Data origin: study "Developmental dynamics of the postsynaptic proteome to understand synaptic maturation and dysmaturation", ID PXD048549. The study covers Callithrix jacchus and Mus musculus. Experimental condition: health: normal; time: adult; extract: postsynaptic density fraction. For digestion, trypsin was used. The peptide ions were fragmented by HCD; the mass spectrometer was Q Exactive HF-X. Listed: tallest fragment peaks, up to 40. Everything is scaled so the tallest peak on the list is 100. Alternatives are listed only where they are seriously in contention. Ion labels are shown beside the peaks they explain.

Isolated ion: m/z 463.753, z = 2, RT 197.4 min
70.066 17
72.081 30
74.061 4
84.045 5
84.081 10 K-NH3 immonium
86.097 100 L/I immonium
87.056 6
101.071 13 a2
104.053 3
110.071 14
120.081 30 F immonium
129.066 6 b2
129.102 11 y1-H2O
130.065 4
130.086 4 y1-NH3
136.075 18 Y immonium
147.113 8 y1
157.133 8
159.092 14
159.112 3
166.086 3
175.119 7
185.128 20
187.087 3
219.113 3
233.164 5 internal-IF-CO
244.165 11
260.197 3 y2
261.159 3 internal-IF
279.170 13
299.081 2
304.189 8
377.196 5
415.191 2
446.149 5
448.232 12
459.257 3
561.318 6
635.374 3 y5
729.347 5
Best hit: GAYDIFLK, good
PTMs: none
Chemical formula: C45H67N9O12
Calculated mass: 925.4909 Da
Bonds covered: 4 of 7